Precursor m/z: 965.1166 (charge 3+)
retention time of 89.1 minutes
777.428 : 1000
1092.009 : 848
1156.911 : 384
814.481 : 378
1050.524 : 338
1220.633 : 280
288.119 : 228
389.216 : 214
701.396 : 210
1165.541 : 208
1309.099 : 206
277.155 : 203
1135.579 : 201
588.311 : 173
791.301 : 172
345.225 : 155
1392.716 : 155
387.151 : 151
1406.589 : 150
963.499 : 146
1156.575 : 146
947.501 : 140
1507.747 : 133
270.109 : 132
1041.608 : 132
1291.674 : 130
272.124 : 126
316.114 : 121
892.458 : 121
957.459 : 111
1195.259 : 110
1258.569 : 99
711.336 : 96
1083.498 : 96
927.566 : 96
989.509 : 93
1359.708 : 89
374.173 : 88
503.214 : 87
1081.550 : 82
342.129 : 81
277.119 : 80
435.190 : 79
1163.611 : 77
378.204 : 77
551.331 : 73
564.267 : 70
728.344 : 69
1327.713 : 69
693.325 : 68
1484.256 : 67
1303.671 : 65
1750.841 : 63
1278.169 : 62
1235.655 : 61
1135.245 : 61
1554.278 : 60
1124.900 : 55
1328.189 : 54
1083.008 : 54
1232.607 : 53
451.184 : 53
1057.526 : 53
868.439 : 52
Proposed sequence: YLTGEFPGDYGWDTAGLSADPETFKR - 99%
Mods: none
Molecular formula: C132H185N31O43
Precursor mass error: +1.3 ppm
Share of listed intensity explained: 58%
Bond coverage: 16 of 25
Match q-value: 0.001
Precursor neutral mass: 2892.328 Da
Order not shown by the fragments: Y1-L2, G4-E5, P7-D9, G11-W12, P21-E22, T23-R26
Assigned peaks:
y6	777.428
y20^2+	1092.009
y9	1050.524
y11	1220.633
int TGE	288.119
y6^2+	389.216
y21^2+	1165.541
y24^2+	1309.099
b2	277.155
y13	1392.716
y8	963.499
y14	1507.747
int PGD	270.109
y12	1291.674
y7	892.458
y17^2+	957.459
y23^2+	1258.569
b6	711.336
y20-17^2+	1083.498
int EFP	374.173
int DPE	342.129
int EF	277.119
int TGEF	435.190
y10	1163.611
b3	378.204
y4	551.331
b5	564.267
b6-18	693.325
y16	1750.841
y20-18^2+	1083.008

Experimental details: Organism: Chlamydomonas reinhardtii. Cleavage enzyme: trypsin. Instrument: Orbitrap Exploris 480.